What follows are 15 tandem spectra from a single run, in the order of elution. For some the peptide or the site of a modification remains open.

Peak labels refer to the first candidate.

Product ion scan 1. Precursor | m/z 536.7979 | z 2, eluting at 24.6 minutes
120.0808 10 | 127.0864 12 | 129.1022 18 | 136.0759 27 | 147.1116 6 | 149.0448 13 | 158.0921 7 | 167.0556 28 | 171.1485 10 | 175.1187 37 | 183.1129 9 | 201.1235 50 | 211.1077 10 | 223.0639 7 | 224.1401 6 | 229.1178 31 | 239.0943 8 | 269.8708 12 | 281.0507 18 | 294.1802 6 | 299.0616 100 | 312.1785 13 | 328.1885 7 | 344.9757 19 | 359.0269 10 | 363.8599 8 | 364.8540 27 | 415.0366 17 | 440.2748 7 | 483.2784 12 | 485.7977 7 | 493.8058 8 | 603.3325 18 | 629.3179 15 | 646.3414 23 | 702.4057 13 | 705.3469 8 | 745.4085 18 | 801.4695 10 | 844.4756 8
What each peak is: 175.1187: y1; 312.1785: y2; 483.2784: y3; 646.3414: y4; 745.4085: y5; 844.4756: y6; 229.1178: b2; 328.1885: b3; 158.0921: y1-NH3; 629.3179: y4-NH3; 211.1077: b2-H2O; 201.1235: a2; 136.0759: Y immonium
Best candidate: EVVVYK[Carbamyl]HR, good, 90%

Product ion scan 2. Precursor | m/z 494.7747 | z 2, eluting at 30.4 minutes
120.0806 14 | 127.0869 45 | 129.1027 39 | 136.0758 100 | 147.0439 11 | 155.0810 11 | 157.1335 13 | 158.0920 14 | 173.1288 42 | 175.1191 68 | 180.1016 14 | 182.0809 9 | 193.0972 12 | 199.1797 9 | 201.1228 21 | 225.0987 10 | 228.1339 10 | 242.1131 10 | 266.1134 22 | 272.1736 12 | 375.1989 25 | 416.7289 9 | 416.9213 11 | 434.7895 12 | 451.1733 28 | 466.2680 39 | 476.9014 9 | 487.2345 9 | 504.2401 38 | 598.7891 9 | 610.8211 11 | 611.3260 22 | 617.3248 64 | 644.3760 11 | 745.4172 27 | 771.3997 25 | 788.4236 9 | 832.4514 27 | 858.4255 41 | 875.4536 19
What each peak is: 175.1191: y1; 375.1989: y3; 504.2401: y4; 617.3248: y5; 788.4236: y6; 875.4536: y7; 201.1228: b2; 158.0920: y1-NH3; 771.3997: y6-NH3; 858.4255: y7-NH3; 173.1288: a2
Best candidate: ISK[Carbamyl]LEAER, good, 85%

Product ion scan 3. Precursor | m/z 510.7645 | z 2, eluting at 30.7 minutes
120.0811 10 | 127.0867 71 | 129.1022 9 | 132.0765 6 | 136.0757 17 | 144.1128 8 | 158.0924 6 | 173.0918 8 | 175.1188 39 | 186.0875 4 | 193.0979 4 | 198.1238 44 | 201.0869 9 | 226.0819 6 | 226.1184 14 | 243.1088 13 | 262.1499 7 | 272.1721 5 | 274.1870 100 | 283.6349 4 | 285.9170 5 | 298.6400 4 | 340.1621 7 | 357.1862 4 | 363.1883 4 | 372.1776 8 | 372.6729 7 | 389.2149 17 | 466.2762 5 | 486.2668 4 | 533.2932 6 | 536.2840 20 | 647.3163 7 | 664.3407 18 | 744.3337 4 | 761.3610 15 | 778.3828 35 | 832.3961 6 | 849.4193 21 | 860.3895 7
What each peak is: 175.1188: y1; 274.1870: y2; 389.2149: y3; 536.2840: y4; 664.3407: y5; 778.3828: y6; 849.4193: y7; 357.1862: b3; 158.0924: y1-NH3; 647.3163: y5-NH3; 761.3610: y6-NH3; 832.3961: y7-NH3; 226.1184: b2-NH3; 340.1621: b3-NH3; 144.1128: a1; 186.0875: internal-AN; 243.1088: internal-NQ; 120.0811: F immonium
Best candidate: K[Carbamyl]ANQFDVR, tentative, 50%; alternatively [Carbamyl]-KANQFDVR, speculative, 35%

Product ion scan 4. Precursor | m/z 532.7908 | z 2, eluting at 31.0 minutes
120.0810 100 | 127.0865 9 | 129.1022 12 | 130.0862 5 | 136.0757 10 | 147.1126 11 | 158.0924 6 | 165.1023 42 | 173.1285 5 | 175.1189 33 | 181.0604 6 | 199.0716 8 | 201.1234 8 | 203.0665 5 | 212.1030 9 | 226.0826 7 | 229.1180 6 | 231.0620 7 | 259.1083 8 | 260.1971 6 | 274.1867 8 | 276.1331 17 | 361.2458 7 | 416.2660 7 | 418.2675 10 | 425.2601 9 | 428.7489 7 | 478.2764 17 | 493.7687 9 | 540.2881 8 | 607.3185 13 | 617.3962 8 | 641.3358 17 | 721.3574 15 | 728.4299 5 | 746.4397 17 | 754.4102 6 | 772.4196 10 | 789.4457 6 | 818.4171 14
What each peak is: 147.1126: y1; 260.1971: y2; 361.2458: y3; 418.2675: y4; 789.4457: y7; 276.1331: b2; 129.1022: y1-H2O; 130.0862: y1-NH3; 201.1234: y4-NH3²⁺; 772.4196: y7-NH3; 259.1083: b2-NH3; 120.0810: F immonium
Best candidate: FQEAK[Carbamyl]GTLK, fair, 65%; alternatively [Carbamyl]-FQEAKGTLK, speculative, 5%

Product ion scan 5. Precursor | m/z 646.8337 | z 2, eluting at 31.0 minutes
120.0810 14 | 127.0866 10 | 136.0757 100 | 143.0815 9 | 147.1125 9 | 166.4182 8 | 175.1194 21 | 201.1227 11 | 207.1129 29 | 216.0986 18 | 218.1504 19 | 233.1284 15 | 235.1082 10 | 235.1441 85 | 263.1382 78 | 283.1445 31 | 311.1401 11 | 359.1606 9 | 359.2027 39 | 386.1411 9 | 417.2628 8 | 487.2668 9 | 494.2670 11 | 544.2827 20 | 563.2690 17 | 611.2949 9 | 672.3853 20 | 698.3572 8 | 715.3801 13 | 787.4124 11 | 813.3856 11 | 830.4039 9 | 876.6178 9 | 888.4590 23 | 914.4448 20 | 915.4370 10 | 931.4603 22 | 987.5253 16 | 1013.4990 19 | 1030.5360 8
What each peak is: 175.1194: y1; 359.2027: y3; 487.2668: y4; 544.2827: y5; 715.3801: y6; 830.4039: y7; 931.4603: y8; 1030.5360: y9; 263.1382: b2; 698.3572: y6-NH3; 813.3856: y7-NH3; 914.4448: y8-NH3; 1013.4990: b9-H2O; 235.1441: a2; 201.1227: internal-VT; 136.0757: Y immonium
Best candidate: VYVTDK[Carbamyl]GQPSR, good, 90%

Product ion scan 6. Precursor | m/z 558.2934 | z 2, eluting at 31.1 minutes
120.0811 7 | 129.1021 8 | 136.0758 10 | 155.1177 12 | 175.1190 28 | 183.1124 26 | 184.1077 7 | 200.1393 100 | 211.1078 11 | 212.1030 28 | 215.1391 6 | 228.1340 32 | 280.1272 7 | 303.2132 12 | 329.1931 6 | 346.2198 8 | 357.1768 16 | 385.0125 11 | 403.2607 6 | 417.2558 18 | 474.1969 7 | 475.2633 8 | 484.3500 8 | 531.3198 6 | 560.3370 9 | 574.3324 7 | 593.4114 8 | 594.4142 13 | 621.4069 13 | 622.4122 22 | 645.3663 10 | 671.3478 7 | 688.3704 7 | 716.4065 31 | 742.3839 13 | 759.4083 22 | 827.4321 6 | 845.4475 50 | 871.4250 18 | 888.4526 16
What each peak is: 175.1190: y1; 346.2198: y2; 475.2633: y3; 574.3324: y4; 688.3704: y5; 759.4083: y6; 888.4526: y7; 228.1340: b2; 357.1768: b3; 329.1931: y2-NH3; 671.3478: y5-NH3; 742.3839: y6-NH3; 871.4250: y7-NH3; 211.1078: b2-NH3; 200.1393: a2
Best candidate: NLEANVEK[Carbamyl]R, good, 90%

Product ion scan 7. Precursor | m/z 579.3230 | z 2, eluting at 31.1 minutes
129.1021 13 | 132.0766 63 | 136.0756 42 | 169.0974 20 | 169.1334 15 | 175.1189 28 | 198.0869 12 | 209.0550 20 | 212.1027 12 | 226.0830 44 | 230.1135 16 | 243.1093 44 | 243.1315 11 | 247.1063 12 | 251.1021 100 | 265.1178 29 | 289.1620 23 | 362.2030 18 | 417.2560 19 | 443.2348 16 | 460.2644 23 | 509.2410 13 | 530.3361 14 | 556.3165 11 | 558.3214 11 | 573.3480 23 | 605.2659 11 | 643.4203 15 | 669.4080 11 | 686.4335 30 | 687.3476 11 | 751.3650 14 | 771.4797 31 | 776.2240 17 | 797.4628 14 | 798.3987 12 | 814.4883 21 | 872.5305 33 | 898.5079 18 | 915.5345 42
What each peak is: 175.1189: y1; 289.1620: y2; 460.2644: y3; 573.3480: y4; 686.4335: y5; 814.4883: y6; 915.5345: y7; 243.1093: b2; 443.2348: y3-NH3; 556.3165: y4-NH3; 669.4080: y5-NH3; 797.4628: y6-NH3; 898.5079: y7-NH3; 226.0830: b2-NH3
Best candidate: NQTQLLK[Carbamyl]NR, good, 90%

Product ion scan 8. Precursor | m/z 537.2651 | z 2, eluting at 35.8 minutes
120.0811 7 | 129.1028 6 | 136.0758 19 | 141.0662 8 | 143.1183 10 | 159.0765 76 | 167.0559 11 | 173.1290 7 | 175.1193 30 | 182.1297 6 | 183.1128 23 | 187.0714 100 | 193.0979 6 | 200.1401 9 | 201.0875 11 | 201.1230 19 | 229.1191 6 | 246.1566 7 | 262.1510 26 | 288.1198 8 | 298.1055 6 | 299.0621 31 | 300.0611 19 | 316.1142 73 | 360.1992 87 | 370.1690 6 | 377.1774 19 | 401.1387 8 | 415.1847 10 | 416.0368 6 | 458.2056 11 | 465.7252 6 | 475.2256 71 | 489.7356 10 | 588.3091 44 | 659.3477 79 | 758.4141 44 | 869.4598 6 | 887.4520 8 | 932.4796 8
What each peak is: 175.1193: y1; 246.1566: y2; 360.1992: y3; 475.2256: y4; 588.3091: y5; 659.3477: y6; 758.4141: y7; 887.4520: y8; 187.0714: b2; 316.1142: b3; 415.1847: b4; 298.1055: b3-H2O; 159.0765: a2; 288.1198: a3; 201.0875: internal-AE; 201.1230: internal-EV-CO; 229.1191: internal-EV
Best candidate: DAEVALN[Deamidated]NAR, good, 95%

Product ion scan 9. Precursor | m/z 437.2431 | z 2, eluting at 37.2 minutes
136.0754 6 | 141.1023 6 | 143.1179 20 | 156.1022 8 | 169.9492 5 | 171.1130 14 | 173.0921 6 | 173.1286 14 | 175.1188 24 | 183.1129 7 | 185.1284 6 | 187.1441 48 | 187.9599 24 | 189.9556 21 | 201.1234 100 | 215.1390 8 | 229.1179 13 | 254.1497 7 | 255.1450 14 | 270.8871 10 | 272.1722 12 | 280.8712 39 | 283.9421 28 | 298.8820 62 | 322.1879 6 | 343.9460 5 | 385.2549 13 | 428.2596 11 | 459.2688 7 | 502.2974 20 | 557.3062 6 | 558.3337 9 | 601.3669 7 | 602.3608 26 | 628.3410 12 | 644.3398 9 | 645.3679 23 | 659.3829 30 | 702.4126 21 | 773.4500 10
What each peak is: none made
Best candidate: unknown

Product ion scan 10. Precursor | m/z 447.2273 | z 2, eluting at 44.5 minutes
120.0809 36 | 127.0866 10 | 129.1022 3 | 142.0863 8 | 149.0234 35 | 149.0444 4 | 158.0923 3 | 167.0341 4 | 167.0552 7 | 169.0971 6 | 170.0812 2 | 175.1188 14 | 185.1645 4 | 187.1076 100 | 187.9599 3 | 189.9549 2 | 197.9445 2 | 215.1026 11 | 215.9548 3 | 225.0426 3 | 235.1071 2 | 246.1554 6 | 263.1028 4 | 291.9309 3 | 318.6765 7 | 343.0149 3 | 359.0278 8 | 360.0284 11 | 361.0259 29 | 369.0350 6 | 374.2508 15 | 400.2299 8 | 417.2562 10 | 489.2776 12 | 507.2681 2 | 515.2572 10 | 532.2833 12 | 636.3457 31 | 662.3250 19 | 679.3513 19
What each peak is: 175.1188: y1; 246.1554: y2; 417.2562: y3; 532.2833: y4; 679.3513: y5; 215.1026: b2; 158.0923: y1-NH3; 400.2299: y3-NH3; 515.2572: y4-NH3; 662.3250: y5-NH3; 187.1076: a2; 235.1071: internal-FD-CO; 263.1028: internal-FD; 120.0809: F immonium
Best candidate: DVFDK[Carbamyl]AR, good, 90%

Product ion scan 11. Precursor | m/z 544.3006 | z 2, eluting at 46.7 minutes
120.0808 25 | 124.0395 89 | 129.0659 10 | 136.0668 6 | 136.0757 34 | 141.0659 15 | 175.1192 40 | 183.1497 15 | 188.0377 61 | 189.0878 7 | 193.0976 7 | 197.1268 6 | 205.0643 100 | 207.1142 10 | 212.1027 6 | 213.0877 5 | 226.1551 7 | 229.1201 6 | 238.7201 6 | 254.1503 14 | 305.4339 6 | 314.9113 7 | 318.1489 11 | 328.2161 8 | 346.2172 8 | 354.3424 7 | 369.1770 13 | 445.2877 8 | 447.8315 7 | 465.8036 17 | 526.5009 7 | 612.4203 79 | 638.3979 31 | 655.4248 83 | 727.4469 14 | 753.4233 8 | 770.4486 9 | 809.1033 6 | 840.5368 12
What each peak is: 175.1192: y1; 346.2172: y2; 445.2877: y3; 655.4248: y5; 328.2161: y5²⁺; 770.4486: y6; 205.0643: b2; 318.1489: b3; 638.3979: y5-NH3; 753.4233: y6-NH3; 141.0659: b2-CH4SO; 254.1503: b3-CH4SO; 369.1770: b4-CH4SO
Best candidate: GM[Oxidation]LDPIVK[Carbamyl]R, good, 90%

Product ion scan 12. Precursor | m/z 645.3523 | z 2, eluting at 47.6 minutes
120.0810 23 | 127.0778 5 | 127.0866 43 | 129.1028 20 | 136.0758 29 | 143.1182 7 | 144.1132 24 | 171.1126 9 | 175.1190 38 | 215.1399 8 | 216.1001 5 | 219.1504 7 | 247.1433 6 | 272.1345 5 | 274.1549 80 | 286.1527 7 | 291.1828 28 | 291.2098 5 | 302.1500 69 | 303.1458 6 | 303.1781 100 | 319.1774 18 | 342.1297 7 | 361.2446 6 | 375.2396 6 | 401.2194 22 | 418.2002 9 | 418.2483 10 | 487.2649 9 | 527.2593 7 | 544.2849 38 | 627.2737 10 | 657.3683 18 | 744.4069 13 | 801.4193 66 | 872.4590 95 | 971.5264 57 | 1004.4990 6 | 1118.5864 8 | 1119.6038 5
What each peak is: 175.1190: y1; 487.2649: y4; 544.2849: y5; 657.3683: y6; 744.4069: y7; 801.4193: y8; 401.2194: y8²⁺; 872.4590: y9; 971.5264: y10; 1118.5864: y11; 319.1774: b2; 418.2483: b3; 272.1345: y2-NH3; 527.2593: y5-NH3; 302.1500: b2-NH3; 144.1132: a1; 291.1828: a2; 143.1182: internal-VA-CO; 171.1126: internal-VA; 216.1001: internal-TN; 219.1504: internal-FV-CO; 247.1433: internal-FV; 120.0810: F immonium
Best candidate: K[Carbamyl]FVAGSLGPTNR, fair, 80%; alternatively [Carbamyl]-KFVAGSLGPTNR, speculative, 10%

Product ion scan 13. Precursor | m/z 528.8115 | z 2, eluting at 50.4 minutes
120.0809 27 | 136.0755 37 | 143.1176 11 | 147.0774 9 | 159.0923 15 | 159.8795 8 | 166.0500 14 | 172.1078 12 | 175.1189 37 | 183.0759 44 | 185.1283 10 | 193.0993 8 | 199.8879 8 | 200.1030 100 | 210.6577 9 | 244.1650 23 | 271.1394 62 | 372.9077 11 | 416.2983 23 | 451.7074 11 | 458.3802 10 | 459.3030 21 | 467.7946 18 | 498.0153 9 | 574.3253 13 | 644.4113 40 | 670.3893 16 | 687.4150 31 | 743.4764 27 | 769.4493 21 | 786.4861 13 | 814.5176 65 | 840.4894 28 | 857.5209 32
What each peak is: 175.1189: y1; 459.3030: y3; 574.3253: y4; 687.4150: y5; 786.4861: y6; 857.5209: y7; 200.1030: b2; 271.1394: b3; 670.3893: y5-NH3; 769.4493: y6-NH3; 840.4894: y7-NH3; 183.0759: b2-NH3; 172.1078: a2
Best candidate: AQAVLDK[Carbamyl]LR, good, 85%

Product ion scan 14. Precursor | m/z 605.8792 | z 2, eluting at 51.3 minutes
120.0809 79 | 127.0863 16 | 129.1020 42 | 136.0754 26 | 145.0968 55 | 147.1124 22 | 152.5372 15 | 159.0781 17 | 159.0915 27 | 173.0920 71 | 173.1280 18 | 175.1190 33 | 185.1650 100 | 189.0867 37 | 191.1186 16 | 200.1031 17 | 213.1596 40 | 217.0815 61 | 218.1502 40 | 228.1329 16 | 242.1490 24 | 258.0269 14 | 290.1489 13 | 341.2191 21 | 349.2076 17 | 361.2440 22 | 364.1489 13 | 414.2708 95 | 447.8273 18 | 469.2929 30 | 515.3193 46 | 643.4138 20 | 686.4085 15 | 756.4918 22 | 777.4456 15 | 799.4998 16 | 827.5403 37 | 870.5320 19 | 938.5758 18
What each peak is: 147.1124: y1; 218.1502: y2; 414.2708: y4; 515.3193: y5; 686.4085: y6; 799.4998: y7; 870.5320: y8; 213.1596: b2; 341.2191: b3; 129.1020: y1-H2O; 185.1650: a2
Best candidate: VLQALK[Carbamyl]TPVAK, good, 85%

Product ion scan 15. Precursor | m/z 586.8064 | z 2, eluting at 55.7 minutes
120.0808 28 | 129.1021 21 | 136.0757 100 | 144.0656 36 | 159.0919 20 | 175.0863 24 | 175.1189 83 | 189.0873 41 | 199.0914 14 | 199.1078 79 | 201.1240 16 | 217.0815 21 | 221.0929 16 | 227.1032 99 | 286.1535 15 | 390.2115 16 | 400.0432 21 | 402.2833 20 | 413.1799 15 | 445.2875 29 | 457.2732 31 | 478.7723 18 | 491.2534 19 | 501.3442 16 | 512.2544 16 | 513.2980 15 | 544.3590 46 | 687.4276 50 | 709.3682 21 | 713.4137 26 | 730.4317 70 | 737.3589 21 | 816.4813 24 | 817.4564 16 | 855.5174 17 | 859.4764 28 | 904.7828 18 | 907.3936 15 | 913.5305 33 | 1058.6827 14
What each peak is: 175.1189: y1; 445.2875: y3; 544.3590: y4; 730.4317: y5; 859.4764: y6; 478.7723: y7²⁺; 217.0815: b2; 713.4137: y5-NH3; 189.0873: a2; 413.1799: internal-PEW; 159.0919: W immonium
Best candidate: DTPEWVVK[Carbamyl]R, good, 85%

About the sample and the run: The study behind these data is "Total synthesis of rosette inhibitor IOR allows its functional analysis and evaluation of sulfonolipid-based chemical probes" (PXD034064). Photoaffinity probe (7.5 µM) labelling with UV crosslinking, then click chemistry to biotin-TAMRA. Streptavidin enrichment with on-bead trypsin/Lys-C digestion, or in-gel digestion. Nano-LC on a 50 cm C18 column, DDA on Q Exactive Plus/HF. Protein cleavage by trypsin.